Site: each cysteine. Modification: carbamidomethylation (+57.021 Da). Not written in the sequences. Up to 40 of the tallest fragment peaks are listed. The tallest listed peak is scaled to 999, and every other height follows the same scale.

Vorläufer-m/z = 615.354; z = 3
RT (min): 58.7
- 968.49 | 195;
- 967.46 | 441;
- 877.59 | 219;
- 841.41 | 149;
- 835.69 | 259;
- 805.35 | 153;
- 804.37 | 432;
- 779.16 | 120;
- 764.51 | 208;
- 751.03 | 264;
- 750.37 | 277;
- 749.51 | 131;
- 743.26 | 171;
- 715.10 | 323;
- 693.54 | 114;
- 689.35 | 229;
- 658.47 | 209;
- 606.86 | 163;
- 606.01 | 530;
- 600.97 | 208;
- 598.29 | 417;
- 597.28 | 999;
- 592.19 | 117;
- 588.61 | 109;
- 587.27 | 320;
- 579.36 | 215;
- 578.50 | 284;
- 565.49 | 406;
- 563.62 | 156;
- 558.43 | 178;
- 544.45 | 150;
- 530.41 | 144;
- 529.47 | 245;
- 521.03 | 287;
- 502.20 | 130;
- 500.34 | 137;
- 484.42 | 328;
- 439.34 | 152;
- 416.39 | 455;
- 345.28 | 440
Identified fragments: 345.28 [y3]; 416.39 [y4]; 439.34 [b8++]; 484.42 [y8++]; 521.03 [b9++]; 529.47 [y5]; 565.49 [b5]; 578.50 [b10++]; 658.47 [b11++]; 689.35 [y6]; 693.54 [b6]; 715.10 [b12++]; 750.37 [b13++]; 764.51 [b7]; 779.16 [b14++]; 804.37 [y7]; 805.35 [y7 M+1]; 835.69 [b15++]; 877.59 [b8]; 967.46 [y8]; 968.49 [y8 M+1]
Ranking: {"KPILLQALYDCLAGLR": "almost certain, 99%"}
Mods: only the fixed ones | Molecular formula: C84H142N22O22S | Matched intensity: 55% | Bonds covered: 11 of 15 | Protein: FIST C-domain domain-containing protein (CHLRE_07g319550v5, A0A2K3DIZ4) | Organism: Chlamydomonas reinhardtii | Measured neutral mass: 1843.040 Da | Stretches of unproven order: K1-L5

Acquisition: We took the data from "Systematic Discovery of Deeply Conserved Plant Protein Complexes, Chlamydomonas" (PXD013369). Sample origin: Chlamydomonas reinhardtii. Sample details: run type: fraction series; material: whole cells; fraction: 50. Protease: trypsin. Fragmentation method: CID. Fragment m/z values are accurate only to about 0.5.